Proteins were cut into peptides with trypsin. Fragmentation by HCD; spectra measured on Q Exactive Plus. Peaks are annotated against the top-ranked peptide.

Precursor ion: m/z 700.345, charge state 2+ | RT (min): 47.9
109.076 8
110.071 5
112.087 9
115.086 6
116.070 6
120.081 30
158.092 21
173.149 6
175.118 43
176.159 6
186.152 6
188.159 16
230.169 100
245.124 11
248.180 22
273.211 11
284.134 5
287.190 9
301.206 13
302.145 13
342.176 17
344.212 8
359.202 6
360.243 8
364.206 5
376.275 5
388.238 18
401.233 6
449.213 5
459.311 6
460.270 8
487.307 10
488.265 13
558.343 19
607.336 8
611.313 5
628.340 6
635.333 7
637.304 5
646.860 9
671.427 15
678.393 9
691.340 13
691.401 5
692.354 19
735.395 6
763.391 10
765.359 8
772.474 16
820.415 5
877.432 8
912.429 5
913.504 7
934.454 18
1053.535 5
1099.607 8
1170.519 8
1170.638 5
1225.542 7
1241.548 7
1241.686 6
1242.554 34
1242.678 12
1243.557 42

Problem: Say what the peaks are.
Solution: 112.09 R-NH3 immonium; 120.08 F immonium; 158.09 y1-NH3; 175.12 y1; 230.17 tag ion; 245.12 y2-NH3; 287.19 b1; 302.15 y3-NH3; 344.21 b2; 401.23 b3; 449.21 y4-NH3; 460.27 a4; 488.27 b4; 607.34 a5; 635.33 b5; 637.30 y7; 691.34 prec-H2O++; 692.35 b6; 735.40 a7; 763.39 b7; 765.36 y9; 820.42 b8; 877.43 b9; 912.43 y10; 934.45 b10

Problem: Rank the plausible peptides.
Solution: (+229.16)-GGGSFGAGGGFGSR
Estimated confidence: high